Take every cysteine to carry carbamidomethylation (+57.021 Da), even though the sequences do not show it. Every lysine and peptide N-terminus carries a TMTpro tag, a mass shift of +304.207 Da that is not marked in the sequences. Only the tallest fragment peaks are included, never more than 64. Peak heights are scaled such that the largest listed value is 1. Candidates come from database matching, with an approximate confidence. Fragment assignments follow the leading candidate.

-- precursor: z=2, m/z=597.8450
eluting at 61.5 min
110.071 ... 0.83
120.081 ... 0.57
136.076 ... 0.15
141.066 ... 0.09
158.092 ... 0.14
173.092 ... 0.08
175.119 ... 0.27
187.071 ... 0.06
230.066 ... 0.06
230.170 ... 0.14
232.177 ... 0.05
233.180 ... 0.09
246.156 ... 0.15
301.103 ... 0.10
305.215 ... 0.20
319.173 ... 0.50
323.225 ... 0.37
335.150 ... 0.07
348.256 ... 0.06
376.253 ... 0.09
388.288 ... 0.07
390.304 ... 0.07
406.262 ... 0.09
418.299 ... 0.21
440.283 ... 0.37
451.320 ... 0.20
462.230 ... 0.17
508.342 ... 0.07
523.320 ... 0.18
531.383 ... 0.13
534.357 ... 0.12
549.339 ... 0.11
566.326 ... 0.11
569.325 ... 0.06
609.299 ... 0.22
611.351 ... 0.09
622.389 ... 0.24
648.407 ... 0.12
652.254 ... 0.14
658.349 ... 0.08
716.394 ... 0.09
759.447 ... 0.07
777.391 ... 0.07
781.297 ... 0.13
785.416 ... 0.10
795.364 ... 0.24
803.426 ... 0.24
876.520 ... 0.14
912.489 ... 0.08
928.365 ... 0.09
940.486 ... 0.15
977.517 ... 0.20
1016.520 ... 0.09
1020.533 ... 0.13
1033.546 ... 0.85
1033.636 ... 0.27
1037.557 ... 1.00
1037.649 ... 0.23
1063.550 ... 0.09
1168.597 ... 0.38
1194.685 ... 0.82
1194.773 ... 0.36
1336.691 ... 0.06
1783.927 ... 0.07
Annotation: 175.119 -> y1, 319.173 -> y3, 777.391 -> y7, 418.299 -> b1, 549.339 -> b2, 648.407 -> b3, 876.520 -> b5, 158.092 -> y1-NH3, 390.304 -> a1, 1194.685 -> parent, 305.215 -> tag ion
Peptide candidates:
  IMVLDSGR (fairly confident, 90%)
Modified residues: only the fixed ones
Molecular formula: C45[13C]7H92N12[15N]2O15S
Precursor error: -0.7 ppm
Matched intensity: 21%
Bond coverage: 5 of 7
Protein's organism: Rattus norvegicus
Neutral mass: 1193.675 Da

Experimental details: Material from Rattus norvegicus was analysed. Recorded for this sample: material: hippocampus; time: aged (70 weeks old at start); tmt mix: ethanol gavage and water gavage rats; fraction: 10. Proteins were cut into peptides with trypsin. Instrument used: Q Exactive HF.